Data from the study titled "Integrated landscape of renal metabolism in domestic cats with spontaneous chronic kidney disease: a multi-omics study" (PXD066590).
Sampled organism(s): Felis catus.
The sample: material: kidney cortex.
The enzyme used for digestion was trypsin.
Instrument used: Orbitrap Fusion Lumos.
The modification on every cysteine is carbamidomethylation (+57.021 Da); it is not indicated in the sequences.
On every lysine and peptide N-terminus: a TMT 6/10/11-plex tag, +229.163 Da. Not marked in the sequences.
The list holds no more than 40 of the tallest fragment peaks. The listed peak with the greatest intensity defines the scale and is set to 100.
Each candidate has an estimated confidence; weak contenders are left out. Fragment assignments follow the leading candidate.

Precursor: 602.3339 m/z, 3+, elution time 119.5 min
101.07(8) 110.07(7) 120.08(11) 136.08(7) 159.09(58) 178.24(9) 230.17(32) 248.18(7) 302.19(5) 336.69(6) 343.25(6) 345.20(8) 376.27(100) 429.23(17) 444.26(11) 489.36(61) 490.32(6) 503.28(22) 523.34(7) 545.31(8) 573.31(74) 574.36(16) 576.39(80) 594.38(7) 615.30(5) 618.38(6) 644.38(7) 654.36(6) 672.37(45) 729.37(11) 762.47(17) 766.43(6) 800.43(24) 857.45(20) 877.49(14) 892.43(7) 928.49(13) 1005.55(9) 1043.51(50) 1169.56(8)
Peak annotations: 101.07 (immonium Q); 159.09 (immonium W); 230.17 (tag ion); 345.20 (b1); 376.27 (y1); 444.26 (b2); 489.36 (y2); 503.28 (y7 2+); 545.31 (a3); 573.31 (b3); 576.39 (y3); 644.38 (a4); 654.36 (b4-H2O); 672.37 (b4); 762.47 (y4); 800.43 (b5); 857.45 (b6); 877.49 (y5); 928.49 (b7); 1005.55 (y7); 1043.51 (b8)
Candidate: DVEVQGADWSLK
ID confidence: 99%
Formula: C75[13C]8H131N17[15N]2O25; Calculated monoisotopic mass: 1803.9773 Da; Precursor error: +1.4 ppm; Explained intensity: 81%; Cleavages seen: 11 of 11; Protein match: AHNAK nucleoprotein (AHNAK, A0ABI8ARF9); Residues: 1035-1046; Neutral mass: 1803.980 Da; Peptide ends: one end was not made by the enzyme